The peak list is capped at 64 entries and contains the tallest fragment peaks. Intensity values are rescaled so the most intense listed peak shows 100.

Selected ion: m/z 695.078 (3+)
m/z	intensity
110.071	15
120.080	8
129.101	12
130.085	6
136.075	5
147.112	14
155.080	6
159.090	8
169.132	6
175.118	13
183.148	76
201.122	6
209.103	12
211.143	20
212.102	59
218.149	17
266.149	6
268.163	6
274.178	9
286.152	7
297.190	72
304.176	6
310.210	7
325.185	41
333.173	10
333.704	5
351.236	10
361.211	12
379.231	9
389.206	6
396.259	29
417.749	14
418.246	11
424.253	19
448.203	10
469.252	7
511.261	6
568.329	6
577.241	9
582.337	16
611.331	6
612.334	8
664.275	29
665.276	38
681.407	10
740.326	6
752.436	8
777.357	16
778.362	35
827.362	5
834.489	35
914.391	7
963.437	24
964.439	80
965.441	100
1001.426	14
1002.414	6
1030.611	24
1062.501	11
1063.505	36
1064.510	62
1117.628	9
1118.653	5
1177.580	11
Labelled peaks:
y1+ +R: 175.118
y6++: 333.704
y8+ +PA: 834.489
y8++: 417.749
y10+ +PV: 1030.611
b2+ +HA: 209.103
b4+ +IF: 469.252
b5+ +I: 582.337
b6+ +V: 681.407
b7+ +A: 752.436
b3-H2O+: 304.176
b8-H2O++: 418.246
H immonium: 110.071
F immonium: 120.080
What it could be:
  HAIFIVATLSPVPAHLAAVR - 0.99
Mods: none
Molecular formula: C98H159N27O23
Monoisotopic mass: 2082.2102 Da
Bonds covered: 9 of 19
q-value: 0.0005
Order not fixed by the main ion series: H1-A2, I3-F4, T8-S10, P11-V12, P13-A14, H15-V19

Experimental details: enzyme=trypsin. Data were collected on Q Exactive HF-X.